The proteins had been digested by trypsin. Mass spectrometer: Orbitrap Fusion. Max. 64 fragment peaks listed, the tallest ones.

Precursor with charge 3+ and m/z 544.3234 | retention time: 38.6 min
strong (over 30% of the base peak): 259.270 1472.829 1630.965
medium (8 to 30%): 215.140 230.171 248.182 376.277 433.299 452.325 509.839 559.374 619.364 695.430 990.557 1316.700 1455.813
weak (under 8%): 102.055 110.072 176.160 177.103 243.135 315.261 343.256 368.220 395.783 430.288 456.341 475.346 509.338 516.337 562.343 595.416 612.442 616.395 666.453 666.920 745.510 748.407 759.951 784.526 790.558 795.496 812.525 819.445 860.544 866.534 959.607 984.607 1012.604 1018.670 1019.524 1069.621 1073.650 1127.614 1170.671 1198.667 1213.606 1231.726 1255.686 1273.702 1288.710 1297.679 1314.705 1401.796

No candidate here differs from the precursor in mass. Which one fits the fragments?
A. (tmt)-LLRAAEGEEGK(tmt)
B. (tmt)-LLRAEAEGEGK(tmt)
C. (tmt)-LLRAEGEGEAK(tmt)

Answer: B, (tmt)-LLRAEAEGEGK(tmt). Matched b and y ions stand at 12 for A, 16 for B and 9 for C.

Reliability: 99%
Peak assignments:
376.277 y_1 +K(tmt)
433.299 y_2 +G
562.343 y_3 +E
619.364 y_4 +G
748.407 y_5 +E
819.445 y_6 +A
1019.524 y_8 +AE
1288.710 y_10 +LR
343.256 b_1 +(tmt)-L
456.341 b_2 +L
612.442 b_3 +R
812.525 b_5 +AE
1012.604 b_7 +AE
1069.621 b_8 +G
1198.667 b_9 +E
1255.686 b_10 +G
595.416 b_3-NH3
666.453 b_4-NH3
795.496 b_5-NH3
866.534 b_6-NH3
315.261 a_1
784.526 a_5
984.607 a_7
1170.671 a_9
1630.965 precursor
102.055 imm E
230.171 tag ion